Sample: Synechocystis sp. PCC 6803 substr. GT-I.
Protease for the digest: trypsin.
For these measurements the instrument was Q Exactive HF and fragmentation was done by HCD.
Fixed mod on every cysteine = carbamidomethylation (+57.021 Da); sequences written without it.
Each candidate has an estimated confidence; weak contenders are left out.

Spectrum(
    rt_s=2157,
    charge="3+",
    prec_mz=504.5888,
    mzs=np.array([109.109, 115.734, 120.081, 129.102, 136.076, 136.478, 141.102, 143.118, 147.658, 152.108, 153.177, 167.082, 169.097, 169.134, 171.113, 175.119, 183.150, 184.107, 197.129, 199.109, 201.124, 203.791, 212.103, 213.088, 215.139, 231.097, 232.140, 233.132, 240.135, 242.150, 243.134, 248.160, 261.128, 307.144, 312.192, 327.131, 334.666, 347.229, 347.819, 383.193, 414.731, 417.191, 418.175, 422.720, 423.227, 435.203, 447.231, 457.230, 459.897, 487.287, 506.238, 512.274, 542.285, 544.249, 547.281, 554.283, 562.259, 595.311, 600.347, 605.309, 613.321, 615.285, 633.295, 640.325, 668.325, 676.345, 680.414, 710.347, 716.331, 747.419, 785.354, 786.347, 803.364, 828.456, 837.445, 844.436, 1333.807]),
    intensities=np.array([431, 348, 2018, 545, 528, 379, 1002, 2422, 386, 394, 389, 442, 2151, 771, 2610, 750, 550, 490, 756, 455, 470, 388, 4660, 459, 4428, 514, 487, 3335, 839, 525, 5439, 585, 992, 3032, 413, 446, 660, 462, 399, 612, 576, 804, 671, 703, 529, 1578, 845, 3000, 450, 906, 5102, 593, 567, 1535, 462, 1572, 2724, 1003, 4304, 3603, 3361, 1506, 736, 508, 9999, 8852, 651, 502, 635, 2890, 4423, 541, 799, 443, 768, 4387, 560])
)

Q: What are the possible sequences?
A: {"LEVDPNPAAVAQCK": "99%"}

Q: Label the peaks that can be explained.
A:
* 307.144 = y2 +CK
* 435.203 = y3 +Q
* 506.238 = y4 +A
* 605.309 = y5 +V
* 676.345 = y6 +A
* 844.436 = y8 +PA
* 422.720 = y8++
* 243.134 = b2 +LE
* 457.230 = b4 +VD
* 554.283 = b5 +P
* 668.325 = b6 +N
* 129.102 = y1-H2O
* 417.191 = y3-H2O
* 418.175 = y3-NH3
* 215.139 = a2
* 141.102 = int PA-CO
* 143.118 = int AV-CO
* 169.097 = int PA
* 171.113 = int AV
* 184.107 = int PN-CO
* 212.103 = int PN
* 213.088 = int DP
* 240.135 = int PAA
* 242.150 = int AAV
* 327.131 = int DPN

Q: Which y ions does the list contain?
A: y2, y3, y4, y5, y6 and y8.

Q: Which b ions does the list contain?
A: b2, b4, b5 and b6.

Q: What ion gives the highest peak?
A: The ion b6 accounts for m/z 668.325: the first 6 residues (LEVDPN), charge 1+.